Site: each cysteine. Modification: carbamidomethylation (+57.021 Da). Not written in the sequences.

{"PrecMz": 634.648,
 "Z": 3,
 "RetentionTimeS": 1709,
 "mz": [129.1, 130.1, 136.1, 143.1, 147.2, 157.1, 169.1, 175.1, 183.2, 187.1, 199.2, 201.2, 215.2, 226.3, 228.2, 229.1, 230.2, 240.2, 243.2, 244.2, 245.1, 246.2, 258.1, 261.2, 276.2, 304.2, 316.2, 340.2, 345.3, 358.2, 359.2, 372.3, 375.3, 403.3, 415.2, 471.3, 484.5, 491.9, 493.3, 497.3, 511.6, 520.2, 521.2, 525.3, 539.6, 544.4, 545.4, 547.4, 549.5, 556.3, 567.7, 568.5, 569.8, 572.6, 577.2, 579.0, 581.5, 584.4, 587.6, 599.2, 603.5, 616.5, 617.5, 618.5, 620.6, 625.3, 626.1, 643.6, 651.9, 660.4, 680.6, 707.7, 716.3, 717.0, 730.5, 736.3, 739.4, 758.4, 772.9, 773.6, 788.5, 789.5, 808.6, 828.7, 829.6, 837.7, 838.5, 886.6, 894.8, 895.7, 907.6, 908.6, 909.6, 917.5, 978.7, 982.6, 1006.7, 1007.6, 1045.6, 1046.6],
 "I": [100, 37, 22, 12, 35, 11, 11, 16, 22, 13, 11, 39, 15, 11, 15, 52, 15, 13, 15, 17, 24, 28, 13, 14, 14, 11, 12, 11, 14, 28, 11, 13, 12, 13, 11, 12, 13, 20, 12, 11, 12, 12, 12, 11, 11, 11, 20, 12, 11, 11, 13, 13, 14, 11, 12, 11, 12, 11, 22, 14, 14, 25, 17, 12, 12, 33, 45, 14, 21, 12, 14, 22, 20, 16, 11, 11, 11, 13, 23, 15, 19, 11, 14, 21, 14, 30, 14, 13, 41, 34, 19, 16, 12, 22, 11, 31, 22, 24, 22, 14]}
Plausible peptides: {"LDELEEKQEQDAEVVK": "99%"}
Modified residues: none; Matched intensity: 35%; Bond coverage: 14 of 15; Taxon: Exaiptasia diaphana; Neutral mass: 1900.922 Da
Peak assignments:
mz,ion
129.1,y1-H2O
147.2,y1
201.2,a2
228.2,y2-H2O
229.1,b2
246.2,y2
340.2,b3-H2O
345.3,y3
358.2,b3
471.3,b4
493.3,b8++
545.4,y5
587.6,y10++
651.9,y11++
660.4,y6
716.3,y12++
772.9,y13++
788.5,y7
789.5,y7 isotope
837.7,y14++
894.8,y15++
917.5,y8
1045.6,y9
1046.6,y9 isotope

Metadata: This one is from Exaiptasia diaphana. Sample conditions: material: host tissue fraction (symbionts removed). The digestion used trypsin. How were the spectra acquired? On Orbitrap Fusion Lumos, using HCD. Expect fragment mass errors of up to 0.5 m/z.